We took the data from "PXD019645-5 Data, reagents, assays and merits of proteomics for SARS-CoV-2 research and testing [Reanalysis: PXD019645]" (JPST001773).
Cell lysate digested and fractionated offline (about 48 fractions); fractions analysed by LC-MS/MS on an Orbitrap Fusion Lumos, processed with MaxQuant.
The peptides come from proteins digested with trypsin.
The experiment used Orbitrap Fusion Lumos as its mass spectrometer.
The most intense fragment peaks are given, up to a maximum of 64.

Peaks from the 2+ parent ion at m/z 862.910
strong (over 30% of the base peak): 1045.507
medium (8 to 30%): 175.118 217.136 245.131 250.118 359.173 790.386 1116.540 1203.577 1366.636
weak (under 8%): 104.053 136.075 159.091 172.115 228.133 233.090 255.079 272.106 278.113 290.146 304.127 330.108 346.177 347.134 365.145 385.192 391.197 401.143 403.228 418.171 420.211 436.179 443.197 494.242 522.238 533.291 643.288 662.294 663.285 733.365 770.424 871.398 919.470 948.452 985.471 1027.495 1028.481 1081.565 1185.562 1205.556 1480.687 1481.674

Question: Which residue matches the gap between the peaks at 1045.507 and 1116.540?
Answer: The residue matching the gap of 71.033 is alanine (A), residue mass 71.037.

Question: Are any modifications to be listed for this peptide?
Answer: Yes. To be listed: carbamidomethylation on C12.

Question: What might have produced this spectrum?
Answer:
1. MLNYSAPSAGGC(+57.02)LLDR, secure

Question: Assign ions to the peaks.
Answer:
* 175.118 = y1 +R
* 290.146 = y2 +D
* 403.228 = y3 +L
* 733.365 = y6 +GC(+57.02)L
* 790.386 = y7 +G
* 948.452 = y9 +SA
* 1045.507 = y10 +P
* 1116.540 = y11 +A
* 1203.577 = y12 +S
* 1366.636 = y13 +Y
* 1480.687 = y14 +N
* 245.131 = b2 +ML
* 359.173 = b3 +N
* 522.238 = b4 +Y
* 1027.495 = y10-H2O
* 1028.481 = y10-NH3
* 1185.562 = y12-H2O
* 662.294 = b6-H2O
* 663.285 = b6-NH3
* 217.136 = a2
* 494.242 = a4
* 228.133 = int. LN
* 250.118 = int. NY-CO
* 278.113 = int. NY
* 347.134 = int. NYS-H2O
* 365.145 = int. NYS
* 391.197 = int. LNY
* 436.179 = int. NYSA
* 104.053 = imm(M)
* 136.075 = imm(Y)

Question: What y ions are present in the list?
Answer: y1, y2, y3, y6, y7, y9, y10, y11, y12, y13 and y14.

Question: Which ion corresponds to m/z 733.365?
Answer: m/z 733.365 is identified as y6, representing the last 6 residues (GCLLDR), charge 1+.

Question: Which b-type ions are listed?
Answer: b2, b3 and b4.